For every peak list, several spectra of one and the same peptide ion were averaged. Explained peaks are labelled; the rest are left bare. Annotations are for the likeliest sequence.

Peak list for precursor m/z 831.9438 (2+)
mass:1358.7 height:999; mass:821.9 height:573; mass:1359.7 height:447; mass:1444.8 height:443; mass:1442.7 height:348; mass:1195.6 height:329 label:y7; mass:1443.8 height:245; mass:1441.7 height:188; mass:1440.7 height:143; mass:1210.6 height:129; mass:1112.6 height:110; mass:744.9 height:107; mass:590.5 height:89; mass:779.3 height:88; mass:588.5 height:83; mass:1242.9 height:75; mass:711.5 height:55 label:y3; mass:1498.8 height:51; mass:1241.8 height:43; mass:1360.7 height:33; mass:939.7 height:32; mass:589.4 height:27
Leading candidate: (+304.21)-YNLC(+57.02)PEMK(+304.21) 0.90
Elemental formula: C59[13C]14H119N17[15N]2O20S2
Theoretical neutral mass: 1661.8731 Da
From protein: Sorbitol dehydrogenase (SDH, Q9FJ95)
Organism: Arabidopsis thaliana
Residues the ladder does not order: N2-P5, E6-K8

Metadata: In terms of species, the sample is from Arabidopsis thaliana. Fragmentation method: CID. Fragment tolerance: 0.5 m/z.